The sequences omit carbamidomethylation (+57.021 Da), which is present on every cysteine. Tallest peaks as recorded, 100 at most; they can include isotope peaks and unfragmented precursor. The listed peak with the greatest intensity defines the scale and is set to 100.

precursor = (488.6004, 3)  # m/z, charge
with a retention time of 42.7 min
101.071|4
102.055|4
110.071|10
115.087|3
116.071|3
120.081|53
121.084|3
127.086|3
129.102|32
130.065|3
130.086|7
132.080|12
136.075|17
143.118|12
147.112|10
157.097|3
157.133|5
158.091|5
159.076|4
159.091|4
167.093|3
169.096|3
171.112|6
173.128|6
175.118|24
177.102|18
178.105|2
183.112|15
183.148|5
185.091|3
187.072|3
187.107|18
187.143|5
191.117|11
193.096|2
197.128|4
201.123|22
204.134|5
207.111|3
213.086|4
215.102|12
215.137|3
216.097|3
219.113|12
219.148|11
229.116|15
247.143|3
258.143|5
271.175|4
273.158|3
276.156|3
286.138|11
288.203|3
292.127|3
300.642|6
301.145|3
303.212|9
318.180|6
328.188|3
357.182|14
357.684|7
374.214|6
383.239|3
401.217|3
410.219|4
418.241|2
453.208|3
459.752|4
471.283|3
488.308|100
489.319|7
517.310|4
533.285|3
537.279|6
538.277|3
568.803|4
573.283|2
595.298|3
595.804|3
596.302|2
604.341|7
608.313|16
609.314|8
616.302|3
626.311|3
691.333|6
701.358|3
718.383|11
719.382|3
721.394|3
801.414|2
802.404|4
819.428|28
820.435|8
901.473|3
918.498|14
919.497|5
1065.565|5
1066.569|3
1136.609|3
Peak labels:
147.112  y1
303.212  y2
418.241  y3
517.310  y4
604.341  y5
718.383  y6
819.428  y7
410.219  y7++
918.498  y8
459.752  y8++
1065.565  y9
533.285  y9++
1136.609  y10
568.803  y10++
229.116  b2
328.188  b3
129.102  y1-H2O
130.086  y1-NH3
401.217  y3-NH3
701.358  y6-NH3
801.414  y7-H2O
802.404  y7-NH3
901.473  y8-NH3
201.123  a2
286.138  int DVA
318.180  int VAF
120.081  F immonium
121.084  F immonium isotope
719.382  y6 isotope
820.435  y7 isotope
919.497  y8 isotope
1066.569  y9 isotope
Best hit: LDVAFVTNSVDRK
Certainty: secure
Lower-ranked matches: -
Modified residues: none
Error: +0.9 ppm
Explained intensity: 37%
Bonds covered: 11 of 12
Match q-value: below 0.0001
Protein match: Ribosomal protein L5 (rpl5, A0A6G7IVM9)
Protein positions: 152-164
Neutral mass: 1462.779 Da
Order not fixed by the main ion series: L1-D2

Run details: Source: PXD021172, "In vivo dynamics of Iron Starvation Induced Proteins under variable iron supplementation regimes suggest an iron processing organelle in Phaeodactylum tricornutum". Source organism: Phaeodactylum tricornutum. Recorded for this sample: material: cells. Enzymatic digestion was performed using trypsin. The data come from Q Exactive Plus.